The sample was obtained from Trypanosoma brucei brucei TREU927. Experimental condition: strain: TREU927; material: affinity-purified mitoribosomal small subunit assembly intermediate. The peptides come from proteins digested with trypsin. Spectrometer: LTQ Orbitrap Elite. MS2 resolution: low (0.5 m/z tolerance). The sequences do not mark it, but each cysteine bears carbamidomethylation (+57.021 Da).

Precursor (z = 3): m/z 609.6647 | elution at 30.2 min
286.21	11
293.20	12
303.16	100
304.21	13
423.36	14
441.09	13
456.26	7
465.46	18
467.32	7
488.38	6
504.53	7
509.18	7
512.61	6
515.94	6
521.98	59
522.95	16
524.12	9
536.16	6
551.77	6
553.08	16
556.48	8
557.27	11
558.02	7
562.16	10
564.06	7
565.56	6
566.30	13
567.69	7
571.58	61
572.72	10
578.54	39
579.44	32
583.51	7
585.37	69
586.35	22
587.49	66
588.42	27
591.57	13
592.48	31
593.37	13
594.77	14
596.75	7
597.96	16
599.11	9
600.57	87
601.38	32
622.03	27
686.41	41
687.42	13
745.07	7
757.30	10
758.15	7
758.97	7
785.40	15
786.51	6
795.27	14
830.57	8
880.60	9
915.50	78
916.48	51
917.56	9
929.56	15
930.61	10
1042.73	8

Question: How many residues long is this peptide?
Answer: 16 residues.

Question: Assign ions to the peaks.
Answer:
mz,ion
488.38,y4
585.37,y5
293.20,y5^2+
686.41,y6
785.40,y7
578.54,y11^2+
830.57,b7
929.56,b8
465.46,b8^2+
1042.73,b9
521.98,b9^2+
571.58,b10^2+
622.03,b11^2+
286.21,y2-H2O
456.26,b8-H2O^2+
586.35,y5 M+1
687.42,y6 M+1
786.51,y7 M+1
930.61,b8 M+1

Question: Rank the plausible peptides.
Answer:
- RLIECTGVLVTPPSER	99%

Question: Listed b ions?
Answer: b7, b8, b9, b10 and b11.

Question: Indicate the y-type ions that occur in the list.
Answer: y4, y5, y6, y7 and y11.

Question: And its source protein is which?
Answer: Uncharacterized protein (Tb05.1P6.750, Q57ZP8), residues 457 to 472.

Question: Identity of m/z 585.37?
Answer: m/z 585.37 is due to y5, that is, the last 5 residues (PPSER), charge 1+.